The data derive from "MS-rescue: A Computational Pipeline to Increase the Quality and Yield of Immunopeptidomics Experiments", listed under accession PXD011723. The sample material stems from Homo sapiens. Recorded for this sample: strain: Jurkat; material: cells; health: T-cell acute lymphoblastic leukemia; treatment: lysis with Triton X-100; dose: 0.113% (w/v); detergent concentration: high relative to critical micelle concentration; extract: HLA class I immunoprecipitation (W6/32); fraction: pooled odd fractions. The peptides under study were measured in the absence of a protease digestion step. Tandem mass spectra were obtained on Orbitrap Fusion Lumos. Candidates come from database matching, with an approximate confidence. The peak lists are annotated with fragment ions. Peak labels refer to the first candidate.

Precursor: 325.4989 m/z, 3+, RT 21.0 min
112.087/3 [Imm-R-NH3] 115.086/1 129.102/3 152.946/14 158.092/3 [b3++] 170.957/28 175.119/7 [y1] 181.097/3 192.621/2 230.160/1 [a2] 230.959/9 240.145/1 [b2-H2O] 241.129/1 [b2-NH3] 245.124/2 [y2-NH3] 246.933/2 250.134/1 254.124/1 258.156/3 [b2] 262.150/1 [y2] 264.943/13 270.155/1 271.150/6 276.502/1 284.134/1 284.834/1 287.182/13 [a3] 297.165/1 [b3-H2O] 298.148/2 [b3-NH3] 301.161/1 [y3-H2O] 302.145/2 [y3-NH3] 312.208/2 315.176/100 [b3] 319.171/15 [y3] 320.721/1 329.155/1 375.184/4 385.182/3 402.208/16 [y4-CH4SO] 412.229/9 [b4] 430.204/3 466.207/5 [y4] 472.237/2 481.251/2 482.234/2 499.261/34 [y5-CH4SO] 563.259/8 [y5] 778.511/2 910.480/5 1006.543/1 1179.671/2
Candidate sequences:
1) RTGPPM[+15.9949]GSR - 0.99
PTMs: oxidation on M6 | Theoretical neutral mass: 973.4763 Da | Matched intensity: 66% | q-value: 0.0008 | From protein: Eukaryotic translation initiation factor 4H (EIF4H, Q15056) | Protein positions: 175-183 | Taxon: Homo sapiens | Neutral mass: 973.475 Da